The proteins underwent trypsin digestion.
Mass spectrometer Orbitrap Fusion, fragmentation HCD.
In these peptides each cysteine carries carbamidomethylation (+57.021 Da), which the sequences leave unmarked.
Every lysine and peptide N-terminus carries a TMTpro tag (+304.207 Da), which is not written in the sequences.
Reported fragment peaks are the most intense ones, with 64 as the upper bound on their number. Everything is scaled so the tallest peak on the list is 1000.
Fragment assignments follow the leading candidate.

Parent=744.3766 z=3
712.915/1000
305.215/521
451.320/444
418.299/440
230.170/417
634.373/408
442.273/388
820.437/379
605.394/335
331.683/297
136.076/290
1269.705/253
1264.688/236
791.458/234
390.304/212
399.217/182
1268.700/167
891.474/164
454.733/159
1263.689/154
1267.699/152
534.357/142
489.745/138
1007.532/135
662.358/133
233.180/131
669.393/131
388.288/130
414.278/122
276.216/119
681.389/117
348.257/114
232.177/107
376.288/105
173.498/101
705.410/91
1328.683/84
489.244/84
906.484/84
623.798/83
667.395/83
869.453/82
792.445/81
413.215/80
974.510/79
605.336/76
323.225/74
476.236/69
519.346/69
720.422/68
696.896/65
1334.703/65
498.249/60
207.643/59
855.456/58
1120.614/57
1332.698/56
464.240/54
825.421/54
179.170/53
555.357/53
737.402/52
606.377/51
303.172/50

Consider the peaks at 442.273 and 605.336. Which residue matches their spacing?
The two peaks differ by 163.063; this matches tyrosine (Y), residue mass 163.063.

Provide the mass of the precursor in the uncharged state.
2230.108 Da, found by subtracting 1.00728 from the m/z and multiplying the difference by 3.

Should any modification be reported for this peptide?
None.

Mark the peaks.
305.215 intact tag | 451.320 y1 | 442.273 b1 | 331.683 b3++ | 136.076 imm Y | 454.733 b5-H2O++ | 662.358 b3 | 414.278 a1 | 667.395 y3 | 869.453 y5 | 413.215 b4++ | 605.336 b2 | 498.249 b6-H2O++ | 825.421 b4 | 303.172 b2++

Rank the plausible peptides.
HYGYTSYSVSDSEK, 0.99

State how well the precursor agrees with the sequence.
The error is +1.8 ppm relative to the theoretical m/z of 744.3753.

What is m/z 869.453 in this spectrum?
The peak at m/z 869.453 is the ion y5, which here means the last 5 residues (SDSEK), charge 1+.